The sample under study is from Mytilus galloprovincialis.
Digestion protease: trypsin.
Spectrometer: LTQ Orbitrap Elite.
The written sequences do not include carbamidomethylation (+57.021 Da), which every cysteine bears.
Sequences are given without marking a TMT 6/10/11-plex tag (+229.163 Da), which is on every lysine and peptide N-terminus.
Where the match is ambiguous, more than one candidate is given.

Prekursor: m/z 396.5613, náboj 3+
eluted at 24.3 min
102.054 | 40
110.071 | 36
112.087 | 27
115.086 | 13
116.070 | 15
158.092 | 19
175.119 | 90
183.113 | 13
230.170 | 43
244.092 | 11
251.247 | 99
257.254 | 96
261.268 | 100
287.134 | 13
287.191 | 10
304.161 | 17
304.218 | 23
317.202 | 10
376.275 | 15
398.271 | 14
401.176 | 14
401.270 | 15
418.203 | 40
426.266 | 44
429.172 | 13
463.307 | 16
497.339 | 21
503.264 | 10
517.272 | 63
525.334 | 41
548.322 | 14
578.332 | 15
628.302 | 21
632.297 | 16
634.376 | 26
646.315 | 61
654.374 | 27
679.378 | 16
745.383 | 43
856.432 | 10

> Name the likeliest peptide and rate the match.
GRVEVNER
Estimated confidence: near certain

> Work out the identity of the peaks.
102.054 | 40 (imm(E))
110.071 | 36 (unknown)
112.087 | 27 (imm(R-NH3))
115.086 | 13 (unknown)
116.070 | 15 (unknown)
158.092 | 19 (y1-NH3+)
175.119 | 90 (y1+)
183.113 | 13 (unknown)
230.170 | 43 (whole tag)
244.092 | 11 (internal NE)
251.247 | 99 (unknown)
257.254 | 96 (unknown)
261.268 | 100 (unknown)
287.134 | 13 (y2-NH3+)
287.191 | 10 (b1+)
304.161 | 17 (y2+)
304.218 | 23 (unknown)
317.202 | 10 (unknown)
376.275 | 15 (unknown)
398.271 | 14 (unknown)
401.176 | 14 (y3-NH3+)
401.270 | 15 (unknown)
418.203 | 40 (y3+)
426.266 | 44 (b2-NH3+)
429.172 | 13 (unknown)
463.307 | 16 (unknown)
497.339 | 21 (unknown)
503.264 | 10 (unknown)
517.272 | 63 (y4+)
525.334 | 41 (b3-NH3+)
548.322 | 14 (unknown)
578.332 | 15 (unknown)
628.302 | 21 (y5-H2O+)
632.297 | 16 (unknown)
634.376 | 26 (unknown)
646.315 | 61 (y5+)
654.374 | 27 (b4-NH3+)
679.378 | 16 (unknown)
745.383 | 43 (y6+)
856.432 | 10 (unknown)

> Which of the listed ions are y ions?
y1, y2, y3, y4, y5 and y6.

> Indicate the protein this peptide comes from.
Dihydrolipoyl dehydrogenase (MGAL_10B044191, A0A8B6DQH5), residues 330 to 337.

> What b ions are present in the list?
b1.

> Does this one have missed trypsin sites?
1, C-terminal to R2.